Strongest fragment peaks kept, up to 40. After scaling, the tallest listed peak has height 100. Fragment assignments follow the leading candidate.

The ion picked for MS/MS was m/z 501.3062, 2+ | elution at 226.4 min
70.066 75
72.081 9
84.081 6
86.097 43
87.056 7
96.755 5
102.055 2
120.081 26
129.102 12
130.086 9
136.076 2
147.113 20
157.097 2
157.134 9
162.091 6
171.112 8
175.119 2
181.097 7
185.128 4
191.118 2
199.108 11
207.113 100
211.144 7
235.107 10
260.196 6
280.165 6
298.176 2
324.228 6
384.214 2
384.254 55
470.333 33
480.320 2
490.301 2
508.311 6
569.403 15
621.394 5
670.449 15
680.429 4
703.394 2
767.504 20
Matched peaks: 147.113 [y1 +K]; 260.196 [y2 +I]; 470.333 [y4 +PL]; 569.403 [y5 +V]; 670.449 [y6 +T]; 767.504 [y7 +P]; 384.254 [y7++]; 235.107 [b2 +SF]; 129.102 [y1-H2O]; 130.086 [y1-NH3]; 207.113 [a2]; 171.112 [internal-PT-CO]; 181.097 [internal-PT-H2O]; 199.108 [internal-PT]; 211.144 [internal-PL]; 280.165 [internal-PTV-H2O]; 298.176 [internal-PTV]; 324.228 [internal-PLI]; 508.311 [internal-PTVPL]; 621.394 [internal-PTVPLI]; 70.066 [P immonium]; 72.081 [V immonium]; 84.081 [K-NH3 immonium]; 86.097 [L/I immonium]; 120.081 [F immonium]
Plausible peptides:
1) SFPTVPLIK | confident, 99%

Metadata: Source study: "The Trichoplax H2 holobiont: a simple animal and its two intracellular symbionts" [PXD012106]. The sample is from Trichoplax sp. H2. Protein digestion was performed with trypsin. The peptide ions were fragmented by HCD; the mass spectrometer was Q Exactive.